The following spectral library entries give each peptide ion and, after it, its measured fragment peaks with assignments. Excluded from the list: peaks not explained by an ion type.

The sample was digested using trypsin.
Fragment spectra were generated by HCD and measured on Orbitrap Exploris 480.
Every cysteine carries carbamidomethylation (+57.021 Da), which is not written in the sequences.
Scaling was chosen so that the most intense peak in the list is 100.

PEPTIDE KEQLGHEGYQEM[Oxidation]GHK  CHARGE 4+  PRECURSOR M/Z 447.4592
110.071 72 imm H
129.102 100 y1-H2O
130.086 25 y1-NH3
136.075 71 imm Y
147.112 38 y1
284.172 9 y2
341.193 23 y3
403.197 10 b7-NH3++
411.710 8 b7++
424.229 10 y4-CH4SO
431.706 26 b8-NH3++
440.218 21 b8++
443.204 10 p-NH3++++
488.227 15 y4
513.239 9 b9-NH3++
521.750 25 b9++
553.273 10 y5-CH4SO
585.779 10 b10++
617.271 17 y5
How sure: 0.99

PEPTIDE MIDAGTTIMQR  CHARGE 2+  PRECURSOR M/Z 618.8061
175.119 14 y1
217.137 95 a2
245.132 14 b2
360.159 18 b3
434.217 7 y3
648.349 14 y5
749.399 9 y6
806.418 38 y7
974.471 10 y9-H2O
992.482 100 y9
1105.565 9 y10
How sure: 0.99